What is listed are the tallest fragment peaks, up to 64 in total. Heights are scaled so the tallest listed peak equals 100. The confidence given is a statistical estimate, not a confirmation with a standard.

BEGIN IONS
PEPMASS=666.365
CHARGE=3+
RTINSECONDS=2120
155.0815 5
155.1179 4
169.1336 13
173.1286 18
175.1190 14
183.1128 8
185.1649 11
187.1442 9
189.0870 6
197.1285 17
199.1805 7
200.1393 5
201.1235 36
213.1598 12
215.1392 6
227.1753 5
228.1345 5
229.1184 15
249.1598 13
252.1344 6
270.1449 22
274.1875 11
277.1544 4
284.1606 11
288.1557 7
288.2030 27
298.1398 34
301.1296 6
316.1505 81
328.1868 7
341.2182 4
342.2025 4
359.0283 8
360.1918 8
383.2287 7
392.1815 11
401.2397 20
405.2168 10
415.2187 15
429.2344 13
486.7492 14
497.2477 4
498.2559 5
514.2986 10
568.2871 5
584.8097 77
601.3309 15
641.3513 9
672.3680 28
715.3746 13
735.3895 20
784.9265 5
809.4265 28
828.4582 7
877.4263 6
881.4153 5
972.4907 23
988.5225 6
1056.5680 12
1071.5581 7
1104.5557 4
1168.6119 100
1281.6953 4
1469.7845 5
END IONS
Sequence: LSDLVSTIPVYHASPEIR
Confidence: 0.99
Calculated mass: 1996.0629 Da | Bonds covered: 14 of 17 | From protein: Phosphomannomutase/phosphoglucomutase (PMM /PGM) (COPRO5265_0166, B5Y6Y9) | Protein's organism: Coprothermobacter proteolyticus | Neutral mass: 1996.073 Da | Order taken from the database: L1-S2, S6-T7, P15-E16
Matched peaks: internal-PV-CO = 169.13, a_2 = 173.13, y_1 = 175.12, b_2-H2O = 183.11, internal-LV-CO = 185.16, internal-TI-CO = 187.14, internal-ST = 189.09, internal-PV = 197.13, b_2 = 201.12, internal-LV = 213.16, internal-TI = 215.14, internal-DL = 229.12, a_3 = 288.16, y_2 = 288.20, b_3-H2O = 298.14, internal-YH = 301.13, b_3 = 316.15, internal-DLV = 328.19, internal-PVY = 360.19, a_4 = 401.24, y_7²⁺ = 405.22, internal-SDLV = 415.22, b_4 = 429.23, y_8²⁺ = 486.75, internal-PVYH = 497.25, y_4 = 514.30, internal-PVYHA = 568.29, y_10²⁺ = 584.81, y_5 = 601.33, y_11²⁺ = 641.35, y_6 = 672.37, y_13²⁺ = 735.39, y_14²⁺ = 784.93, y_7 = 809.43, y_8 = 972.49, y_9 = 1071.56, y_10 = 1168.61, y_11 = 1281.70, y_13 = 1469.78

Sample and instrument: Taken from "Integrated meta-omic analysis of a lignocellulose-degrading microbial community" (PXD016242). Recorded for this sample: organism: SEM1b microbial consortium (Ruminiclostridium thermocellum, Coprothermobacter proteolyticus, Methanothermobacter thermautotrophicus and others); material: cells from culture; medium: spruce cellulose medium; time: 38 h. Enzyme: trypsin. Spectra were recorded on Q Exactive using HCD fragmentation.